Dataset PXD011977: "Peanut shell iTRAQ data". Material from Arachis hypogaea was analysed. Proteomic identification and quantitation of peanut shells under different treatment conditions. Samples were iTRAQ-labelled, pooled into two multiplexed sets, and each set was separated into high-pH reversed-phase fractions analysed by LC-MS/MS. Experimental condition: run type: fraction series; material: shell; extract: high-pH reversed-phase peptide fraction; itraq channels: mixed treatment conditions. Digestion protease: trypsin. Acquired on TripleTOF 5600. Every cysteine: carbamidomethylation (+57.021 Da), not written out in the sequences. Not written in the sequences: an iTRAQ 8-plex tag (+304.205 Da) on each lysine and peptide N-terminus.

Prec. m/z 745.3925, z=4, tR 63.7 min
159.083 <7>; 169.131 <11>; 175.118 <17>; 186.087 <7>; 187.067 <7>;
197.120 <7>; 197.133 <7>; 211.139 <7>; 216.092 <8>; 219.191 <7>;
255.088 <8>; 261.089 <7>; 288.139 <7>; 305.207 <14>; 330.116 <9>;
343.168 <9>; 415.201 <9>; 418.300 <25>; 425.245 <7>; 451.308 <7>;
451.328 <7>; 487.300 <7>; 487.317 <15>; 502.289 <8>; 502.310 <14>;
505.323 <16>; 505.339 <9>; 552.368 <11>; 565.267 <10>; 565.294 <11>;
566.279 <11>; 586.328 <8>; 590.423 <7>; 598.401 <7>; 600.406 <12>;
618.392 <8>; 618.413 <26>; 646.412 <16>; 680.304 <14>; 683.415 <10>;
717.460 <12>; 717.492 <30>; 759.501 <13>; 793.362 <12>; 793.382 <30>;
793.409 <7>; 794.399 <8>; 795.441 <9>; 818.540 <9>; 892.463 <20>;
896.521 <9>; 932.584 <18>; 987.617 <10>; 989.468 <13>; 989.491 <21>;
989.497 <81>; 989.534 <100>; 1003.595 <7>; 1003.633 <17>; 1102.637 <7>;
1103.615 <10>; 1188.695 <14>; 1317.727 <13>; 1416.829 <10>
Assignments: y1 +R = 175.118, y4 +NFE = 565.267, y5 +D = 680.304, y6 +L = 793.382, y7 +V = 892.463, y8 +P = 989.497, b1 +L = 418.300, b2 +S = 505.323, b3 +L = 618.413, b4 +V = 717.492, b5 +T = 818.540, b6 +N = 932.584, b7 +A = 1003.595, b9 +QG = 1188.695, b10 +E = 1317.727, b2-H2O = 487.317, b3-H2O = 600.406, a3 = 590.423, internal-NA = 186.087, internal-ME = 261.089
Peptide: LSLVTNAQGEVMESLLPVLDNFER (confidence 99%)
PTMs: only the fixed ones | Elemental formula: C124[13C]7H216N33[15N]O42S | Calculated mass: 2977.5737 Da | Mass error: -11.0 ppm | Intensity explained: 42% | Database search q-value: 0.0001